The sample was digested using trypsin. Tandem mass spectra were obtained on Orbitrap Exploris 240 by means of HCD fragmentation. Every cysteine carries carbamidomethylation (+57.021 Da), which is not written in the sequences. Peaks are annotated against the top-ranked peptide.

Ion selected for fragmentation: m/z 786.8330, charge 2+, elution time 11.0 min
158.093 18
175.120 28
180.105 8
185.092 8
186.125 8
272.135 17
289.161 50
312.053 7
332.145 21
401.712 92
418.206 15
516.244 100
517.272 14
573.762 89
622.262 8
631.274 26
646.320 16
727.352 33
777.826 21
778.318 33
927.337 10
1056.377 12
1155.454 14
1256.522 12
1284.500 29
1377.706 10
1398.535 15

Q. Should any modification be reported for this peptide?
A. Yes. Modification entry: cyclisation to pyroglutamate on the N-terminus.

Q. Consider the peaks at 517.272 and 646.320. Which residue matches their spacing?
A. Delta = 129.048; match: glutamate (E) (residue mass 129.043).

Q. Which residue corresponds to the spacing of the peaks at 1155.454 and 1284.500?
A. The residue matching the gap of 129.046 is glutamate (E), residue mass 129.043.

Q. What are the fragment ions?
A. 175.120 -> y1 +R; 289.161 -> y3 +GG; 418.206 -> y4 +E; 517.272 -> y5 +V; 646.320 -> y6 +E; 401.712 -> y7++ +R; 516.244 -> y9++ +ND; 573.762 -> y10++ +D; 631.274 -> y11++ +D; 927.337 -> b8; 1056.377 -> b9 +E; 1155.454 -> b10 +V; 1284.500 -> b11 +E; 1398.535 -> b13 +GG; 158.093 -> y1-NH3; 272.135 -> y3-NH3; 622.262 -> y11-H2O++; 777.826 -> p-H2O++; 778.318 -> p-NH3++

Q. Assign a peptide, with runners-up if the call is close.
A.
- [Gln->pyro-Glu]-QAEDDNDREVEGGR, probability 99%

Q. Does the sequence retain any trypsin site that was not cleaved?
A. Cleavage was missed after R8, for a total of 1.

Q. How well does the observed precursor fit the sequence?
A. m/z (calc) = 786.8297; error = +4.2 ppm.

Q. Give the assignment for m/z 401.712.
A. The ion observed at m/z 401.712 is y7++. It represents the last 7 residues (REVEGGR), charge 2+.